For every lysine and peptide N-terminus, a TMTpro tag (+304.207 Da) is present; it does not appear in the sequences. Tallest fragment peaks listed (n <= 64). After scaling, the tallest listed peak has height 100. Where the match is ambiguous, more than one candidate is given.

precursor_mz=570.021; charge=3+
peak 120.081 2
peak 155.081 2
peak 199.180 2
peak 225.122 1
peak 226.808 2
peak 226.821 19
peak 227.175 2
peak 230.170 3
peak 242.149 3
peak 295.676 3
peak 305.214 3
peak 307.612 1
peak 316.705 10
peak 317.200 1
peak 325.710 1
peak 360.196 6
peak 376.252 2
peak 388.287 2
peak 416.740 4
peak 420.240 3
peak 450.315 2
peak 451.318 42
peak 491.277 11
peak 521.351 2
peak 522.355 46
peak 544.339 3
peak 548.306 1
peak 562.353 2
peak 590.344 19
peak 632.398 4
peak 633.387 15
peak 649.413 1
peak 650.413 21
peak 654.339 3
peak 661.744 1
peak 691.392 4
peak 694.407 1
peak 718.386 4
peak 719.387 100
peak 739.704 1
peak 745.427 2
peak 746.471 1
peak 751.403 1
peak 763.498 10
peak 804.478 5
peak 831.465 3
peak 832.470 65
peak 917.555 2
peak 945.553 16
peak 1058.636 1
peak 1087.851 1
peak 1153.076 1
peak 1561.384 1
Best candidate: DAVEIIIQAK (confidence 0.99)
Modified residues: only the fixed ones
Elemental formula: C65[13C]14H136N14[15N]4O22
Calculated monoisotopic mass: 1707.0428 Da
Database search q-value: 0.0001
Protein match: HNH endonuclease (Bd2091, Q6MLC2)
Measured neutral mass: 1707.041 Da
Fragment matches: y1 +K = 451.318 | y2 +A = 522.355 | y3 +Q = 650.413 | y3(2+) = 325.710 | y4 +I = 763.498 | b1 +D = 420.240 | b2 +A = 491.277 | b3 +V = 590.344 | b4 +E = 719.387 | b5 +I = 832.470 | b6 +I = 945.553 | b7 +I = 1058.636 | y3-H2O = 632.398 | y3-NH3 = 633.387 | y3-NH3(2+) = 317.200 | y4-NH3 = 746.471 | a3 = 562.353 | a4 = 691.392 | a5 = 804.478 | a6 = 917.555 | internal II-CO = 199.180 | internal II = 227.175 | internal IQ = 242.149 | whole tag = 305.214

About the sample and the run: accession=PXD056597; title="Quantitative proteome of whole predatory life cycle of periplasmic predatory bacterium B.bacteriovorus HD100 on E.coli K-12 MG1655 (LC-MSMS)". The sample is from Bdellovibrio bacteriovorus HD100. Conditions of this sample: strain: HD100 and K-12 MG1655; material: cell pellet; genotype: wild type; medium: Ca/HEPES buffer. Digestion protease: trypsin. The spectra were recorded on Orbitrap Fusion Lumos.